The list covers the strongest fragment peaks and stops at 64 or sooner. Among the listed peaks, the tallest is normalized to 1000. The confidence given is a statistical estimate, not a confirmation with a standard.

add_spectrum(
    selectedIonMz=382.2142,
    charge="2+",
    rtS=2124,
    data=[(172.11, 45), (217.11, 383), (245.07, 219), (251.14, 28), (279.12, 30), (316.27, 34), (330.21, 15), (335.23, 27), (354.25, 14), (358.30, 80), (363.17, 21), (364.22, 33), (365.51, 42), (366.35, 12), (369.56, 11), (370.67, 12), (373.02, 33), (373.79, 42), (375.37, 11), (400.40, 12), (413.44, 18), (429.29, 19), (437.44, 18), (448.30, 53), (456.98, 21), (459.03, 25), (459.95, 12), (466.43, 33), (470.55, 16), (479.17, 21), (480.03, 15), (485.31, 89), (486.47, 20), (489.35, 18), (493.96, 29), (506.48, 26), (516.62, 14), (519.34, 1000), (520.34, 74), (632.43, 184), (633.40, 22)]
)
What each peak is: 217.11 = a2 | 245.07 = b2 | 316.27 = b3 | 335.23 = y3 | 448.30 = y4 | 519.34 = y5 | 520.34 = y5 iso1 | 632.43 = y6 | 633.40 = y6 iso1
Candidates, best first: {"MIALMGK": 0.95}
Modifications: none
Molecular formula: C33H62N8O8S2
Theoretical neutral mass: 762.4132 Da
Mass error: +0.8 ppm
Explained intensity: 71%
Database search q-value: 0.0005
Neutral mass: 762.414 Da

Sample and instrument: Protease: trypsin. Mass spectrometer: LTQ Orbitrap Velos. Fragmentation method: CID. Fragments were measured at unit resolution, so match them within 0.5 m/z.